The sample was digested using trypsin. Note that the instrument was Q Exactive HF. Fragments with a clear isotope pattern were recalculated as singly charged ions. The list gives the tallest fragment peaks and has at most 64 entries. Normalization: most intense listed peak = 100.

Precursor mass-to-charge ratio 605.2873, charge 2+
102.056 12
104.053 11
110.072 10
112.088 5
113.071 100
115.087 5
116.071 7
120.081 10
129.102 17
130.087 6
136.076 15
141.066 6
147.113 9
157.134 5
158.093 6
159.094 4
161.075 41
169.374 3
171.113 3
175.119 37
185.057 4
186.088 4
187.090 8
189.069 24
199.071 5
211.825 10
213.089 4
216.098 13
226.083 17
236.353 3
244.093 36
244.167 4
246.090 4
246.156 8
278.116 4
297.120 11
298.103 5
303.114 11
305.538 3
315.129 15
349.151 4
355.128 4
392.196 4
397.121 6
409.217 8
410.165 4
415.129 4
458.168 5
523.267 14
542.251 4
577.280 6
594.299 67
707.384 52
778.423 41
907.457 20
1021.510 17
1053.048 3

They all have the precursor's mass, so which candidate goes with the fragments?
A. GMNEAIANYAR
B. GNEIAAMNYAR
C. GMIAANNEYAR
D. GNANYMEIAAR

A; GMNEAIANYAR. b and y ions matched in the spectrum: 11 for A, 4 for B, 5 for C and 2 for D.

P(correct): 99%
Annotation: imm E 102.06, imm M 104.05, imm R-NH3 112.09, imm Y 136.08, y1-NH3 158.09, a2 161.08, y1 175.12, internal-AN 186.09, b2 189.07, internal-NE-CO 216.10, internal-NE-H2O 226.08, internal-NE 244.09, internal-MN 246.09, y2 246.16, internal-NY 278.12, internal-NEA-H2O 297.12, b3 303.11, internal-NEA 315.13, internal-ANY 349.15, y3-NH3 392.20, y3 409.22, b4-NH3 415.13, y4 523.27, y5-NH3 577.28, y5 594.30, y6 707.38, y7 778.42, y8 907.46, y9 1021.51